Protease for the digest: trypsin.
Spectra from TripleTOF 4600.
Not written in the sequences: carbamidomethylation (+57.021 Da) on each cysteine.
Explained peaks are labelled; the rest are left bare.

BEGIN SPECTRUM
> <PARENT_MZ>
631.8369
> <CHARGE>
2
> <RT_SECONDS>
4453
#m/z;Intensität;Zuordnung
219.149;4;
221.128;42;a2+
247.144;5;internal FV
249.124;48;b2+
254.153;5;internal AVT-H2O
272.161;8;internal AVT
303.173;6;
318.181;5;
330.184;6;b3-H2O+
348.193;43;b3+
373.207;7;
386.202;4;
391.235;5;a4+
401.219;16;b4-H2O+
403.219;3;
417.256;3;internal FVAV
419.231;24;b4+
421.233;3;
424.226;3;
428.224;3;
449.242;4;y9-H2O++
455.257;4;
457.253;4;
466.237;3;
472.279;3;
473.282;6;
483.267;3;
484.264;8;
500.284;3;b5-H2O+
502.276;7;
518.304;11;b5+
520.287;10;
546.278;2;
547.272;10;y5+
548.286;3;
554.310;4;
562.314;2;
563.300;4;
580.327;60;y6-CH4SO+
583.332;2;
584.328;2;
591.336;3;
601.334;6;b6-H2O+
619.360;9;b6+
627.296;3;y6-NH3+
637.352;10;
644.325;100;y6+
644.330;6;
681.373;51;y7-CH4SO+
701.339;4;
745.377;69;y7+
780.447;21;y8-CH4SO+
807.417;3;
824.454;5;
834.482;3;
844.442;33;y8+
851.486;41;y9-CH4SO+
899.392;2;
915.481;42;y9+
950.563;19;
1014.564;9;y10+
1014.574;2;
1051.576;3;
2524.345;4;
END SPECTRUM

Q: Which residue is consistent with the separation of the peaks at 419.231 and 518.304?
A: The gap equals 99.073 and corresponds to valine (V), which has a residue mass of 99.068.

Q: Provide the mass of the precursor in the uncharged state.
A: 1261.659 Da, found by subtracting 1.00728 from the m/z and multiplying the difference by 2.

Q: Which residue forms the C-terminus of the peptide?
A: Arginine, i.e. R.

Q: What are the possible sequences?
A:
1. TFVAVTPPGM[+15.9949]AR (prob. 0.99)

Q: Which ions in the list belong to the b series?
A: b2, b3, b4, b5 and b6.

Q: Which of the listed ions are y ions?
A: y5, y6, y7, y8, y9 and y10.

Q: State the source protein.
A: NADH-ubiquinone oxidoreductase 75 kDa subunit, mitochondrial (ndufs1.L, A0A8J0TIW2), residues 612 to 623; it is shared, with other genes numbering 2.